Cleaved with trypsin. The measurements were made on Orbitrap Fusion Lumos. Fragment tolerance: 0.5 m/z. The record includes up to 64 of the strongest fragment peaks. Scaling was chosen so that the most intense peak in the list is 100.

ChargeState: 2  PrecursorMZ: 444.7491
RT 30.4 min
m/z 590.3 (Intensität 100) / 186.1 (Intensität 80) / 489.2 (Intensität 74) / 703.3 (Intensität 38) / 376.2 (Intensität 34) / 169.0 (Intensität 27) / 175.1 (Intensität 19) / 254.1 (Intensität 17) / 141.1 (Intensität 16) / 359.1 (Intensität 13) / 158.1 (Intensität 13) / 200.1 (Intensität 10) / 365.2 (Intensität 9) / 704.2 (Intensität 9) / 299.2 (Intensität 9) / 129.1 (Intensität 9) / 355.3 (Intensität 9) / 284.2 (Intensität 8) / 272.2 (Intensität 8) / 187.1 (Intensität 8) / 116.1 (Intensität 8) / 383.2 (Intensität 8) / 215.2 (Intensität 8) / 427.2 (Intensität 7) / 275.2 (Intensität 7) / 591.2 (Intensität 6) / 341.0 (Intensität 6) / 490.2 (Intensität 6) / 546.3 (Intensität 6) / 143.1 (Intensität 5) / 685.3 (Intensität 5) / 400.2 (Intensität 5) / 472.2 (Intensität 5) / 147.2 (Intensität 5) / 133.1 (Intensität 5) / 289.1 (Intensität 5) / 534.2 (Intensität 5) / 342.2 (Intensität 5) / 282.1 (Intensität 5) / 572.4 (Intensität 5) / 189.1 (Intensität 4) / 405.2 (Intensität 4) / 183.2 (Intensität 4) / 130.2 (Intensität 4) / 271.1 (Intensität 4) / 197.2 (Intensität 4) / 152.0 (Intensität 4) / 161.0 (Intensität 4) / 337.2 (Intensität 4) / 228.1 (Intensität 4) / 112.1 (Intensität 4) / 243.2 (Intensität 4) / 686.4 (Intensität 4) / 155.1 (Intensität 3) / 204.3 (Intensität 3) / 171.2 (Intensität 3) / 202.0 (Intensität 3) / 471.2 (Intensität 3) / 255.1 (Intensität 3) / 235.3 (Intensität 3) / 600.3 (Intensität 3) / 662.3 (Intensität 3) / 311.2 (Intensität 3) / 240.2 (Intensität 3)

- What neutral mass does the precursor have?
  Neutral mass = 2 × (m/z − 1.00728) = 887.484 Da.

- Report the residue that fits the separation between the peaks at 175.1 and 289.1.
  Difference 114.0, in line with asparagine (N) (residue mass 114.0).

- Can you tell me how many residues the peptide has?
  Peptide length = 8 residues.

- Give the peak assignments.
  158.1 a2 or y1-NH3; 169.0 b2-NH3; 175.1 y1; 186.1 b2; 272.2 y2-NH3; 282.1 b3-NH3; 289.1 y2; 299.2 b3; 359.1 y3-NH3; 376.2 y3; 383.2 b4-NH3; 400.2 b4; 472.2 y4-NH3; 489.2 y4; 490.2 y4+i; 590.3 y5; 591.2 y5+i; 600.3 b6; 685.3 y6-H2O; 703.3 y6; 704.2 y6+i

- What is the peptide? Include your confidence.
  1) ANLTLSNR [99%]

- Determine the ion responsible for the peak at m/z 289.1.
  m/z 289.1 = y2; the last 2 residues (NR), charge 1+.

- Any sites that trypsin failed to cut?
  The peptide contains none.